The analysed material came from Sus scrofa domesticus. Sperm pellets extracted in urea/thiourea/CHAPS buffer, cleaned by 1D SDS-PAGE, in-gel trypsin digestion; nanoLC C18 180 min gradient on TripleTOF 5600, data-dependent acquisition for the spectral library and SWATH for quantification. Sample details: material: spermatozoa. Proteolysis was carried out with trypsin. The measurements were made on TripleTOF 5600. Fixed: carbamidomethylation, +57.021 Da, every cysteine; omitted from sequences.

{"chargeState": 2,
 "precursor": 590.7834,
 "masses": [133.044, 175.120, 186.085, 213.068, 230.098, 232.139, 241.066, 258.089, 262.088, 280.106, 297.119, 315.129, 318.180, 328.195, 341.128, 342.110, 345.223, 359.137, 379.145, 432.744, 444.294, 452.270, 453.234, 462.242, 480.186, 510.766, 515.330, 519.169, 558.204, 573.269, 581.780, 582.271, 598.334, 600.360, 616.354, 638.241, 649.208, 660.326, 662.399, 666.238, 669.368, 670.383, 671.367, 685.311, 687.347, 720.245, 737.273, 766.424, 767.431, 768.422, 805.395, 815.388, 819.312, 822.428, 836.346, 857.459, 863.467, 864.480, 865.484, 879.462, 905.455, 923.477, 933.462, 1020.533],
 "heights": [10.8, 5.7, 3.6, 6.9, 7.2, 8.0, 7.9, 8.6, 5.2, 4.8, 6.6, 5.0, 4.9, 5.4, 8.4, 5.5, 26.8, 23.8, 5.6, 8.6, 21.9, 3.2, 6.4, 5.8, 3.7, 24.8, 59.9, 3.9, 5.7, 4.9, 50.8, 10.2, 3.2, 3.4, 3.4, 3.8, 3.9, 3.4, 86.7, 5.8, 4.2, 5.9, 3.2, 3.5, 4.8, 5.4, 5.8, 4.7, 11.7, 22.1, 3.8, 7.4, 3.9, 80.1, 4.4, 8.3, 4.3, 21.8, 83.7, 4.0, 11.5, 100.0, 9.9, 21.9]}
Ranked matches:
1. CPTCFAVLGR (confident, 99%)
Mods: only the fixed ones
Chemical formula: C50H81N15O14S2
Share of listed intensity explained: 68%
Cleavages seen: 9 of 9
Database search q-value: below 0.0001
Observed mass: 1179.552 Da
Order not fixed by the main ion series: none
Interpreted peaks: 175.120 = y1, 232.139 = y2, 345.223 = y3, 444.294 = y4, 515.330 = y5, 662.399 = y6, 822.428 = y7, 923.477 = y8, 462.242 = y8(2+), 1020.533 = y9, 510.766 = y9(2+), 258.089 = b2, 359.137 = b3, 519.169 = b4, 666.238 = b5, 737.273 = b6, 836.346 = b7, 328.195 = y3-NH3, 805.395 = y7-NH3, 905.455 = y8-H2O, 453.234 = y8-H2O(2+), 341.128 = b3-H2O, 133.044 = a1, 230.098 = a2, 638.241 = a5, 581.780 = prec-H2O(2+), 582.271 = prec-NH3(2+), 318.180 = internal FAV, 379.145 = internal CFA